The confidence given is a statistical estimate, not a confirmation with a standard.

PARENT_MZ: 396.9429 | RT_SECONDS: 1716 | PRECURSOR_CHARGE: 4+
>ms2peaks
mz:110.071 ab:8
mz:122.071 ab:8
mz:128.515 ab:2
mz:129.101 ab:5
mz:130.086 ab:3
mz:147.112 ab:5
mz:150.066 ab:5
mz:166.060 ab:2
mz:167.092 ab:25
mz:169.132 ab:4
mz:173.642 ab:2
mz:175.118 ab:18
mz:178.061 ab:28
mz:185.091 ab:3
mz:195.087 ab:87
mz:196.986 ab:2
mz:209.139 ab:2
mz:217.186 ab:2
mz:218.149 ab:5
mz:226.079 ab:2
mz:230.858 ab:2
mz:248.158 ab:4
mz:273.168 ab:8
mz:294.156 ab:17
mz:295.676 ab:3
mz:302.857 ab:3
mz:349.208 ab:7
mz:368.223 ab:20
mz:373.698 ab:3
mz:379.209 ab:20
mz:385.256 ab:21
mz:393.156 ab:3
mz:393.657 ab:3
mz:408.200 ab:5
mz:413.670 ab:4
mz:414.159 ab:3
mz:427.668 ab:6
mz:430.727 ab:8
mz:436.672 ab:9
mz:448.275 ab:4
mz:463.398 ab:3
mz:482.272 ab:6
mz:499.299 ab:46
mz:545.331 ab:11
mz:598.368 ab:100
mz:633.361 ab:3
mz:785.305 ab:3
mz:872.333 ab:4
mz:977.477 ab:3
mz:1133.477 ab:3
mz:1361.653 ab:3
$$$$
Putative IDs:
1. KHDDSSDSPAPVTTK 0.99
Modified residues: none | Chemical formula: C65H105N19O27 | Calculated mass: 1583.7427 Da | Error: -0.1 ppm | Bond coverage: 8 of 14 | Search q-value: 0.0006 | Measured neutral mass: 1583.742 Da | Order taken from the database: K1-S5, S6-D7, P9-A10
Annotated peaks: Imm-H at 110.071, y1-H2O at 129.101, y1-NH3 at 130.086, y1 at 147.112, internal SP at 185.091, b5^3+ at 195.087, y2 at 248.158, y5^2+ at 273.168, y3 at 349.208, b7^2+ at 393.156, b8-H2O^2+ at 427.668, b8^2+ at 436.672, y4 at 448.275, y5 at 545.331, b7 at 785.305, b8 at 872.333
Another precursor seems to contribute: GHVNPIR [z=2] - y1 at 175.118, b3 at 294.156, y3 at 385.256, b4 at 408.200, y4 at 499.299, y5 at 598.368

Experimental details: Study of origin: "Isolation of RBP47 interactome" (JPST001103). Species sampled: Arabidopsis thaliana. Recorded for this sample: material: leaf; extract: anti-GFP immunoprecipitate, on-bead tryptic digest. enzyme=trypsin. The mass spectrometer used for acquisition was LTQ Orbitrap.